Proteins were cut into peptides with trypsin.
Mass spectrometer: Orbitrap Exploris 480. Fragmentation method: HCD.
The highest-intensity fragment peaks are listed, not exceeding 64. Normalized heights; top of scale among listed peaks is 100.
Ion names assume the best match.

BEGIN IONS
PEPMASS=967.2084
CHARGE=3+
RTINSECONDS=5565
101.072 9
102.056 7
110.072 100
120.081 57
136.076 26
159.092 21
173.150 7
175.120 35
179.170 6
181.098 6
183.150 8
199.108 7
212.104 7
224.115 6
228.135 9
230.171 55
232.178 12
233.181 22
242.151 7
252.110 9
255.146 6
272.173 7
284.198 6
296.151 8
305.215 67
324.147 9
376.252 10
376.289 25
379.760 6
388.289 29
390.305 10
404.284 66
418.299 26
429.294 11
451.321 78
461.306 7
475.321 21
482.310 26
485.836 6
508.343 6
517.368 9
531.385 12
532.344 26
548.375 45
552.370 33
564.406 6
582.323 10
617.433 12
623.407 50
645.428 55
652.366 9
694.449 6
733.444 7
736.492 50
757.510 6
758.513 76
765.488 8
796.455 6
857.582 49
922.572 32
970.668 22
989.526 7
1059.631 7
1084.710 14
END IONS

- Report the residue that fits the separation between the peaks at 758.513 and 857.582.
  Difference 99.069, in line with valine (V) (residue mass 99.068).

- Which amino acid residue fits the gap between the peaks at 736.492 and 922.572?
  Observed difference: 186.080. Matching residue: tryptophan (W). Residue mass: 186.079.

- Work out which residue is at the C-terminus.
  K (lysine).

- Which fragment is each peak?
  - 451.321: y1
- 552.370: y2
- 623.407: y3
- 736.492: y4
- 922.572: y5
- 1059.631: y6
- 404.284: b1
- 475.321: b2
- 532.344: b3
- 645.428: b4
- 758.513: b5
- 857.582: b6
- 970.668: b7
- 1084.710: b8
- 989.526: b15 2+
- 376.289: a1
- 617.433: a4
- 224.115: int(NH-CO)
- 228.135: int(LN)
- 242.151: int(AGL)
- 252.110: int(NH)
- 284.198: int(GLL)
- 296.151: int(HW-CO)
- 324.147: int(HW)
- 110.072: imm H
- 136.076: imm Y
- 159.092: imm W
- 305.215: intact tag

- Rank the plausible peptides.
    (tmtpro)-VAGLLVLNYSNDYNHWLATK(tmtpro): firm, 99%

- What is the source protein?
  Carbamoyl-phosphate synthase [ammonia], mitochondrial (Cps1, Q8C196), residues 128 to 147.

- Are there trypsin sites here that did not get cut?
  There are none.